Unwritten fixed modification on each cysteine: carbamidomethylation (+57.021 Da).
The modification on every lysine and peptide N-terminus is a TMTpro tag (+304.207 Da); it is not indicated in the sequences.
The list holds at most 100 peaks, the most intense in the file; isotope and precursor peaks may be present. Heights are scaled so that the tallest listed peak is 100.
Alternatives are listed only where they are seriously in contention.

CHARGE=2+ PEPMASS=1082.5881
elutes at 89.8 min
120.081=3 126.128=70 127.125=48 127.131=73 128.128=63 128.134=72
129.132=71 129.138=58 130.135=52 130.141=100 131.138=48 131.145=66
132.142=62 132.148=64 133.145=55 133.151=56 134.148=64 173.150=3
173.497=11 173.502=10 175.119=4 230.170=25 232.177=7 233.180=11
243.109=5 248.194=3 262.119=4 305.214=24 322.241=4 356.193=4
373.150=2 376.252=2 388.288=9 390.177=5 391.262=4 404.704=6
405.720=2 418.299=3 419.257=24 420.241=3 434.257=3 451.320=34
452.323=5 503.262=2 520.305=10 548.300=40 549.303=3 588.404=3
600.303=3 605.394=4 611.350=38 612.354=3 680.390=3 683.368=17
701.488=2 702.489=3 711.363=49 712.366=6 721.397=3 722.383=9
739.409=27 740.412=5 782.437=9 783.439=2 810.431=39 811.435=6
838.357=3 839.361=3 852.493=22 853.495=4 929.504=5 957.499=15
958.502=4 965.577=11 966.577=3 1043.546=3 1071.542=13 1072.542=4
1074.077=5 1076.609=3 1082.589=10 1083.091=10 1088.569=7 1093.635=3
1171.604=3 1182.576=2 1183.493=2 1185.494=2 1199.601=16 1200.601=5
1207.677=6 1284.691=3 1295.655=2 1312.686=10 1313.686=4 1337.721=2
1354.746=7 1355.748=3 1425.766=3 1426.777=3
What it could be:
- NEYVFNQLLQCK (99%)
Precursor mass error: -1.3 ppm
Share of listed intensity explained: 92%
Backbone bonds with an ion: 11 of 11
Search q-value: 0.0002
Observed mass: 2163.162 Da
Labelled peaks: 120.08: immonium F, 126.13: tag reporter, 127.13: tag reporter, 127.13: tag reporter, 128.13: tag reporter, 128.13: tag reporter, 129.13: tag reporter, 129.14: tag reporter, 130.14: tag reporter, 130.14: tag reporter, 131.14: tag reporter, 131.15: tag reporter, 132.14: tag reporter, 132.15: tag reporter, 133.15: tag reporter, 133.15: tag reporter, 134.15: tag reporter, 243.11: int(NQ), 262.12: int(FN), 305.21: intact tag, 356.19: int(NQL), 390.18: int(FNQ), 391.26: a1, 419.26: b1, 451.32: y1, 452.32: y1+i, 503.26: int(FNQL), 520.31: a2, 548.30: b2, 549.30: b2+i, 611.35: y2, 612.35: y2+i, 683.37: a3, 711.36: b3, 712.37: b3+i, 721.40: y3-H2O, 722.38: y3-NH3, 739.41: y3, 740.41: y3+i, 782.44: a4, 783.44: a4+i, 810.43: b4, 811.44: b4+i, 852.49: y4, 853.50: y4+i, 929.50: a5, 957.50: b5, 958.50: b5+i, 965.58: y5, 966.58: y5+i, 1043.55: a6, 1071.54: b6, 1072.54: b6+i, 1074.08: p-NH3²⁺, 1076.61: y6-NH3, 1082.59: p²⁺, 1083.09: p²⁺+i, 1093.64: y6, 1171.60: a7, 1182.58: b7-NH3, 1199.60: b7, 1200.60: b7+i, 1207.68: y7, 1284.69: a8, 1295.66: b8-NH3, 1312.69: b8, 1313.69: b8+i, 1337.72: y8-NH3, 1354.75: y8, 1355.75: y8+i, 1425.77: b9, 1426.78: b9+i

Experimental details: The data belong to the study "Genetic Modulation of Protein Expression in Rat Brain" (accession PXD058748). Taxon: Rattus norvegicus. Recorded for this sample: material: whole brain. Digested with trypsin. Mass spectrometer Orbitrap Fusion, fragmentation HCD.